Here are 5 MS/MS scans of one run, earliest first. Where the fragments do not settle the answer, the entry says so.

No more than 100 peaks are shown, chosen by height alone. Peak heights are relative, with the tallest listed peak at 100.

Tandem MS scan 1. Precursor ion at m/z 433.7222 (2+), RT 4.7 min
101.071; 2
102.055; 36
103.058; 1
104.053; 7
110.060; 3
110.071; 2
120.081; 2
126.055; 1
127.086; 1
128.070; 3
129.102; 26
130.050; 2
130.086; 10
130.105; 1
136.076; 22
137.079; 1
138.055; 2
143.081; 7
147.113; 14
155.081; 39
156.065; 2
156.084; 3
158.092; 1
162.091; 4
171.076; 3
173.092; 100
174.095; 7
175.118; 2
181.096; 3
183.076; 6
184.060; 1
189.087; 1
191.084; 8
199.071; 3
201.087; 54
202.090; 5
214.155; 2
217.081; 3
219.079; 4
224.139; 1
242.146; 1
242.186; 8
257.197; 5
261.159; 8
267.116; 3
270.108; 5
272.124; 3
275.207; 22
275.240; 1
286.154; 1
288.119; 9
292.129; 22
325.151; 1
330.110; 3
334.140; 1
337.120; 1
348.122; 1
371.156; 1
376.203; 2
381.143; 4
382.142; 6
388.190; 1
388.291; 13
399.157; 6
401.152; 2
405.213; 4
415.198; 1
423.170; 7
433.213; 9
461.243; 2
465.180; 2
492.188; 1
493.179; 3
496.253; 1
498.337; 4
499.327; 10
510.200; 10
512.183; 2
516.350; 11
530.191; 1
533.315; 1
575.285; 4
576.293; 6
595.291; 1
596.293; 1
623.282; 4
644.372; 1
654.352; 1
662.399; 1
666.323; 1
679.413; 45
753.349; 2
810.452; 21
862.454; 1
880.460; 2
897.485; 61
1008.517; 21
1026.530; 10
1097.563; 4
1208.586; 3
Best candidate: unassigned

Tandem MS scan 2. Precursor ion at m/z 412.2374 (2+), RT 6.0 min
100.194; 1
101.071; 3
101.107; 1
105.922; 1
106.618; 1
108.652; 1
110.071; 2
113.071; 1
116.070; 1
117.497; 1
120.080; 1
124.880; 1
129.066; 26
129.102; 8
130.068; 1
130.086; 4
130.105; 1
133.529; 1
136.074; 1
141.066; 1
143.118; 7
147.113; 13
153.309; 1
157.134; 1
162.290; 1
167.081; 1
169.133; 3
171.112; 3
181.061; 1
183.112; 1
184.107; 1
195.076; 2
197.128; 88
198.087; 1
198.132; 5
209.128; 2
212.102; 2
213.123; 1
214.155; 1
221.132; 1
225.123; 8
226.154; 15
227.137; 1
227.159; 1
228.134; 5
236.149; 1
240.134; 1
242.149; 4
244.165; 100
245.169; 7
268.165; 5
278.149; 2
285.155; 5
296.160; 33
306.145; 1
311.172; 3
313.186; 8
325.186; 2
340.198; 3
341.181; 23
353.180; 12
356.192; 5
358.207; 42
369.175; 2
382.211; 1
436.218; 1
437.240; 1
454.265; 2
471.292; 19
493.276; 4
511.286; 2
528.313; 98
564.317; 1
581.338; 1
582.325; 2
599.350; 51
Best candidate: unknown

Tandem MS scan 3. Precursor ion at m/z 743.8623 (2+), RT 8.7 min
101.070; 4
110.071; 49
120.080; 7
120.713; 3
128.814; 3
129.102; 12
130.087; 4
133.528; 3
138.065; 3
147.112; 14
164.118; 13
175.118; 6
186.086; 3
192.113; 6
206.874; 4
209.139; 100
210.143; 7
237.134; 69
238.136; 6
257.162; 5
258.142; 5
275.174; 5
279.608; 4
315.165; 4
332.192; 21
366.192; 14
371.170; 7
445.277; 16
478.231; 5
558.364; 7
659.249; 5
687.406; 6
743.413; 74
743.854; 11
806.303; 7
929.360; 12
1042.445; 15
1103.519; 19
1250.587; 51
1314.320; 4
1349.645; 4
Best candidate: unidentified

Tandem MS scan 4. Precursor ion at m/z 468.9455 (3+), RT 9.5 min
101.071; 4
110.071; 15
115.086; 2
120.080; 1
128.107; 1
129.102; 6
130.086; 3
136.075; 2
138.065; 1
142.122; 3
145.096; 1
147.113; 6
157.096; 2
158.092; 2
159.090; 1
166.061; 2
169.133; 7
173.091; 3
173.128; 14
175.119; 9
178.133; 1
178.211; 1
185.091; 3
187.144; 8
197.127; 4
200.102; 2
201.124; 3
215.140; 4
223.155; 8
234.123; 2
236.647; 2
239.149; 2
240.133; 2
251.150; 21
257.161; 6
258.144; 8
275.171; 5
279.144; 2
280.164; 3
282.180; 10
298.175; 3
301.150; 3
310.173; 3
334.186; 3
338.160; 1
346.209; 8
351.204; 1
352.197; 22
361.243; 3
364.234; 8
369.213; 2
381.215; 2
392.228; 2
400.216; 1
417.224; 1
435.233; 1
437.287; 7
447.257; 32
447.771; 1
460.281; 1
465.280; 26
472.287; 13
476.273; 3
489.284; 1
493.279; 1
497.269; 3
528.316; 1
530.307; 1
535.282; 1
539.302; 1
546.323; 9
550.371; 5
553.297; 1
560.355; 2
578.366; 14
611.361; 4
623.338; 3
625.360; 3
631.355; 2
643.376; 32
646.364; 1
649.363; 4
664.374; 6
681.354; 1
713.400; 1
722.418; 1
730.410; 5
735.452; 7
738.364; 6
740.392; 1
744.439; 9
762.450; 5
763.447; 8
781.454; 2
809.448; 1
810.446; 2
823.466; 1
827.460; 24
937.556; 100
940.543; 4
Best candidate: none found

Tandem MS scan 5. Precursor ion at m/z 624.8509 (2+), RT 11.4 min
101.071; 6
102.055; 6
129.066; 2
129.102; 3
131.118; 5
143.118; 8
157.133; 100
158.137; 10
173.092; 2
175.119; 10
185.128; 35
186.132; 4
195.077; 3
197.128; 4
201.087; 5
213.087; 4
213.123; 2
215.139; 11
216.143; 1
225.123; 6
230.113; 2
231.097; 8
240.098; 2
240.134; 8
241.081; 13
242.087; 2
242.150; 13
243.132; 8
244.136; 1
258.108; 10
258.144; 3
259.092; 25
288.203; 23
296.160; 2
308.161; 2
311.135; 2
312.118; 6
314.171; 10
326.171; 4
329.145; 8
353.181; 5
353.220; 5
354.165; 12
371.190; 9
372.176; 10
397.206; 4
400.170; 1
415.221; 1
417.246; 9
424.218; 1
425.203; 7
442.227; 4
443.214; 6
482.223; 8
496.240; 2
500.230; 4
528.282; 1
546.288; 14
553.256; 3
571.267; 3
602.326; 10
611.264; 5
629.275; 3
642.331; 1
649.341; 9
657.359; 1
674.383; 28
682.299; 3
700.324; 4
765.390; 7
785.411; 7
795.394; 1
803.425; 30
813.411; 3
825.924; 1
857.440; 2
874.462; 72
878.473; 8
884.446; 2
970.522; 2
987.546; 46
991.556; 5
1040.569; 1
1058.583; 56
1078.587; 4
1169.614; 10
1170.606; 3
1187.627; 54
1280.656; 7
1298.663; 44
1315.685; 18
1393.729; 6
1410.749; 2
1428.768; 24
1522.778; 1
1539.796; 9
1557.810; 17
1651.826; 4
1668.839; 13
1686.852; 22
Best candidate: not identified

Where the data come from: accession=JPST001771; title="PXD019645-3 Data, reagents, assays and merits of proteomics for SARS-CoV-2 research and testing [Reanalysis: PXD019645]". The sample: material: cells. Protease for the digest: trypsin. Instrument of acquisition: Orbitrap Fusion Lumos.